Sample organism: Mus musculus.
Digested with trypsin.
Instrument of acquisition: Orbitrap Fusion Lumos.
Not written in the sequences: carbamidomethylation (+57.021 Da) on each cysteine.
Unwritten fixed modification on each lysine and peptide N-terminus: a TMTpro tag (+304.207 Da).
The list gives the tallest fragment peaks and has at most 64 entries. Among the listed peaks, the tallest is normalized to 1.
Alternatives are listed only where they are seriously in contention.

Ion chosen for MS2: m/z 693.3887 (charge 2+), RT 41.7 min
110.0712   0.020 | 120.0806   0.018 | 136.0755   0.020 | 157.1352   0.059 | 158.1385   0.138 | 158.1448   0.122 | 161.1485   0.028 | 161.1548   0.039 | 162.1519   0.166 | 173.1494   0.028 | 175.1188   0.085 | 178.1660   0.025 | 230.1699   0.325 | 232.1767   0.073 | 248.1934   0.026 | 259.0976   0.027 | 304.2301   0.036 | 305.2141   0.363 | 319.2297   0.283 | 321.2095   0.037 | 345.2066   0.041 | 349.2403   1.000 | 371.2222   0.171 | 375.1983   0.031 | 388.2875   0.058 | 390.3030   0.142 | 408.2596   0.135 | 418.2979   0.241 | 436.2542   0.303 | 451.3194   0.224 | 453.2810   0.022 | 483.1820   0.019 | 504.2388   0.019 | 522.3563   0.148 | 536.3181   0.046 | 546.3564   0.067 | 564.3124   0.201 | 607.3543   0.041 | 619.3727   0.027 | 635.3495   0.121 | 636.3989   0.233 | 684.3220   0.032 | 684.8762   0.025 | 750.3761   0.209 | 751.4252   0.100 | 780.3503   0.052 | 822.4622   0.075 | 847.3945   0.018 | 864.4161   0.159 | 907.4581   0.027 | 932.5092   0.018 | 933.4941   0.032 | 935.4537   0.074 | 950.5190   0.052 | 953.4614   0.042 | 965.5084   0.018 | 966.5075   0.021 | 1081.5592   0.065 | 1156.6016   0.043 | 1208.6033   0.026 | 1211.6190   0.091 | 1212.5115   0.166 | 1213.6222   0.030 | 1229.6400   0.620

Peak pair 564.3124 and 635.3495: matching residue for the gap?
The spacing comes out at 71.0371. That corresponds to alanine (A), residue mass 71.0371.

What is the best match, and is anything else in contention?
1) MQAN(deam)NAK	99%

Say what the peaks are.
tag ion: 305.2141
a1: 408.2596
b1: 436.2542
y1: 451.3194
y2: 522.3563
a2: 536.3181
b2: 564.3124
a3: 607.3543
y3-NH3: 619.3727
b3: 635.3495
y3: 636.3989
precursor-NH3++: 684.8762
b4: 750.3761
y4: 751.4252
y5: 822.4622
b5-NH3: 847.3945
b5: 864.4161
a6: 907.4581
y6-NH3: 933.4941
b6: 935.4537
y6: 950.5190

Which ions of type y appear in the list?
y1, y2, y3, y4, y5 and y6.

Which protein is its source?
Large ribosomal subunit protein eL29 (Rpl29, P47915), residues 57 to 63.

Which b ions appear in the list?
b1, b2, b3, b4, b5 and b6.

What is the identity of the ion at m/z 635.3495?
m/z 635.3495: b3, the first 3 residues (MQA), charge 1+.